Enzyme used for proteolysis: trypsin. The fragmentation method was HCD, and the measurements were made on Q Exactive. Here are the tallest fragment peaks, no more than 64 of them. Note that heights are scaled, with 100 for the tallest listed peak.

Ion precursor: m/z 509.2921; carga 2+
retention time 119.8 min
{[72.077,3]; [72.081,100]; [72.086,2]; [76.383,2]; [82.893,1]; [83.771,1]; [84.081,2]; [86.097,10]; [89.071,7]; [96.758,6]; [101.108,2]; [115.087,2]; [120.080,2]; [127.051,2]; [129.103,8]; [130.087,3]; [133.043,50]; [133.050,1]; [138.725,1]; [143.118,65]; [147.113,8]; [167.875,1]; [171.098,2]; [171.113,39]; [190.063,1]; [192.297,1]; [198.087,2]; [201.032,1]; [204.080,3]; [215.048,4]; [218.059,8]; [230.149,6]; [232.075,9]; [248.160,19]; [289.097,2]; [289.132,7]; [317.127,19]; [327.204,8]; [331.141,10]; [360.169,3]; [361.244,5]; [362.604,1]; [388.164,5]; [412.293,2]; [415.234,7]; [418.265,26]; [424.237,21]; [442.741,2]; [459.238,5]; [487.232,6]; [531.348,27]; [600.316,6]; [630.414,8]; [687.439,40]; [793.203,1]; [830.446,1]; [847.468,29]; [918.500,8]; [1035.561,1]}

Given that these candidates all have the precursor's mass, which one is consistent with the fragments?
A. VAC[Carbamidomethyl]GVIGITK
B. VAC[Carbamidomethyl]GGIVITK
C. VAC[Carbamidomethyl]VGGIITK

A, VAC[Carbamidomethyl]GVIGITK. Ion types: b and y; matched: 15 for A, 11 for B and 11 for C.

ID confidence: 0.99
Assigned peaks: 147.11 y1, 248.16 y2, 361.24 y3, 418.27 y4, 531.35 y5, 630.41 y6, 687.44 y7, 847.47 y8, 424.24 y8^2, 918.50 y9, 171.11 b2, 331.14 b3, 388.16 b4, 487.23 b5, 600.32 b6, 129.10 y1-H2O, 130.09 y1-NH3, 230.15 y2-H2O, 830.45 y8-NH3, 415.23 y8-H2O^2, 143.12 a2, 360.17 a4, 459.24 a5, 190.06 internal C[Carbamidomethyl]G-CO, 204.08 internal AC[Carbamidomethyl]-CO, 218.06 internal C[Carbamidomethyl]G, 232.08 internal AC[Carbamidomethyl], 289.10 internal AC[Carbamidomethyl]G, 317.13 internal C[Carbamidomethyl]GV, 327.20 internal GVIG, 72.08 imm V, 84.08 imm K-NH3, 86.10 imm L/I, 101.11 imm K, 133.04 imm C(cam)